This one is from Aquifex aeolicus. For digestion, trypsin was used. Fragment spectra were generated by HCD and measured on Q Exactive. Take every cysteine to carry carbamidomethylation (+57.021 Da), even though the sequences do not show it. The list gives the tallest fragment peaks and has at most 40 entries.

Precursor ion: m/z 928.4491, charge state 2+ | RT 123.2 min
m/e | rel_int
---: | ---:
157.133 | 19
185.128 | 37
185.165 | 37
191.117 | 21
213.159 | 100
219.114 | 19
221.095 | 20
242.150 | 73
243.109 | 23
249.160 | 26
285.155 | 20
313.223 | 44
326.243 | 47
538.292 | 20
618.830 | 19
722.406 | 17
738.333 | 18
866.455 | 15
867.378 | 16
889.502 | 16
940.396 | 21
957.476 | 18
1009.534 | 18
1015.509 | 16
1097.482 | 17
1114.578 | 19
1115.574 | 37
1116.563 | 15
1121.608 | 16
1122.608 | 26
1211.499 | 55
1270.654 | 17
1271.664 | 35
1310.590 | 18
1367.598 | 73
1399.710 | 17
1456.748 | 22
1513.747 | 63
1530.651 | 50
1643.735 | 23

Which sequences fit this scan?
VIIYGVNTEEDFEEAK - 99%

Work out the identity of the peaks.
{"185.165": "a2", "213.159": "b2", "326.243": "b3", "738.333": "y6", "867.378": "y7", "1097.482": "y9", "1211.499": "y10", "1310.590": "y11", "1367.598": "y12", "1530.651": "y13", "1643.735": "y14"}

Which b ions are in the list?
b2 and b3.

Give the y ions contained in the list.
y6, y7, y9, y10, y11, y12, y13 and y14.